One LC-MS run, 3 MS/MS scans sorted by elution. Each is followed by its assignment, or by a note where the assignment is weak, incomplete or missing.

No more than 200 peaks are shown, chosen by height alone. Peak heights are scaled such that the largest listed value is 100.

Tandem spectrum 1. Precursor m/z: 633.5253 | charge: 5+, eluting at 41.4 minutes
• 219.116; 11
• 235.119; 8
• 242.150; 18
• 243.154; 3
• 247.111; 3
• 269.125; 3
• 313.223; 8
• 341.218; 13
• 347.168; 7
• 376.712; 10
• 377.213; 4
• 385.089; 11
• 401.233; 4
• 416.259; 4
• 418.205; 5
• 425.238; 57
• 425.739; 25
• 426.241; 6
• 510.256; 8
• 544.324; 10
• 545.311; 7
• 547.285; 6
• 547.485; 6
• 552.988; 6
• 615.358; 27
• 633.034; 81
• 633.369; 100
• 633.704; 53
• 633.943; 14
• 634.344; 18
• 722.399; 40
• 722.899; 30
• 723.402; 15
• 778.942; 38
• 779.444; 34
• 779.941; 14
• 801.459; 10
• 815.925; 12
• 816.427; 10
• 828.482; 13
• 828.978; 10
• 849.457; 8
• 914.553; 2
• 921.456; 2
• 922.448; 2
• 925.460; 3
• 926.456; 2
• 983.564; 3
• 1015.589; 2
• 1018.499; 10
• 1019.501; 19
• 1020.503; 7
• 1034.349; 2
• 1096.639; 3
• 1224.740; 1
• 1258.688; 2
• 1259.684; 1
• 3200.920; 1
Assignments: no ion series assigned
Proposed sequence: unidentified
Precursor neutral mass: 3162.590 Da
Seems to contain ions of: AGLVIGKGGETIKQLQER/3 at m/z 633.03, with b3 242.150, b4 341.218, y6 801.459, y8 1015.589, b12 1096.639

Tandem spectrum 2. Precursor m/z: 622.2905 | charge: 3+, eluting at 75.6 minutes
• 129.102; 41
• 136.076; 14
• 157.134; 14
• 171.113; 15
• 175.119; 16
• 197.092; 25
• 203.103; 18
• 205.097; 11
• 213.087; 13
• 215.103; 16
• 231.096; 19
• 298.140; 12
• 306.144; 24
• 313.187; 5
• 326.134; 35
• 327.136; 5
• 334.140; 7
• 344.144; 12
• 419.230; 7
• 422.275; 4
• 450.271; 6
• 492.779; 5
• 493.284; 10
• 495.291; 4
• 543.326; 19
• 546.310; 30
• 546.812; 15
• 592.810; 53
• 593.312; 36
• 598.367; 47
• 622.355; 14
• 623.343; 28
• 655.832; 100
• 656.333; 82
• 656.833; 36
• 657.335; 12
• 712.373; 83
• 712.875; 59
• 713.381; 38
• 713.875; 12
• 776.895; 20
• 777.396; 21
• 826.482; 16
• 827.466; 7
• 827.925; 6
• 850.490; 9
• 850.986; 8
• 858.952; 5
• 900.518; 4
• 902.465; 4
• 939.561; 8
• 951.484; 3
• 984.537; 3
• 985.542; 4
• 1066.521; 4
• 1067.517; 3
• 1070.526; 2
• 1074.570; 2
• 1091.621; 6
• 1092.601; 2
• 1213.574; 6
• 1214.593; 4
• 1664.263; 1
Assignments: no ion series assigned
Proposed sequence: none found
Precursor neutral mass: 1863.850 Da

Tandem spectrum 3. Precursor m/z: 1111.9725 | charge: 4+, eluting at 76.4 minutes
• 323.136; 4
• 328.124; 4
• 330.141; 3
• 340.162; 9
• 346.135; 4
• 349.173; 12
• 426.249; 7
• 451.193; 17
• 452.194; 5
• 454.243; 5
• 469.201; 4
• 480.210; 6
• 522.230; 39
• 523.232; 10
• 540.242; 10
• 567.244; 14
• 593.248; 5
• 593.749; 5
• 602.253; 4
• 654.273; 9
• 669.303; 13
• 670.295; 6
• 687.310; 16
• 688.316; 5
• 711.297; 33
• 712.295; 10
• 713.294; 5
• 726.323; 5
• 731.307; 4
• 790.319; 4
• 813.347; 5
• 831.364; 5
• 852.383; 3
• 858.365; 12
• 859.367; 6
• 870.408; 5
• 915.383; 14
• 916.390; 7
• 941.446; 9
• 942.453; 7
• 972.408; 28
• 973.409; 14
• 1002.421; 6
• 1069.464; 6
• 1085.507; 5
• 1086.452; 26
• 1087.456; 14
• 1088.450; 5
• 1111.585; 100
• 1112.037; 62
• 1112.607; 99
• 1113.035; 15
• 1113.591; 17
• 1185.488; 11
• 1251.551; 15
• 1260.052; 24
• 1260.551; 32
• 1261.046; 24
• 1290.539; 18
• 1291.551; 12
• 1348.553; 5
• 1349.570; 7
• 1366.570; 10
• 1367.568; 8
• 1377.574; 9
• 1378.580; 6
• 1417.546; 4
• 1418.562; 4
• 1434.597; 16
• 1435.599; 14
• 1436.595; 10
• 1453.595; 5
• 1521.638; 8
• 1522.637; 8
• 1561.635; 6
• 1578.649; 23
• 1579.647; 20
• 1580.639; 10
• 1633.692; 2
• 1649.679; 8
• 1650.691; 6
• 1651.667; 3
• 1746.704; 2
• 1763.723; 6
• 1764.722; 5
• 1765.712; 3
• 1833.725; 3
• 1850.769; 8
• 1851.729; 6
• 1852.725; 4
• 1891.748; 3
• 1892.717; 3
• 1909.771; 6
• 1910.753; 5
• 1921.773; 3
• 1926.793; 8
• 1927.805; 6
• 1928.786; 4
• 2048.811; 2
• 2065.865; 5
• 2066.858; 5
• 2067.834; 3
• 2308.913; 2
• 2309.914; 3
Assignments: no ion series assigned
Proposed sequence: unassigned
Precursor neutral mass: 4443.861 Da

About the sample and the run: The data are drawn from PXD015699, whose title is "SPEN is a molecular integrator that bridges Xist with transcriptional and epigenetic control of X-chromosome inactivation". Material from Mus musculus was analysed. Experimental condition: material: nuclear extract; extract: GFP-trap immunoprecipitate. Cleavage enzyme: trypsin. MS instrument: Q Exactive HF-X | fragmentation: HCD.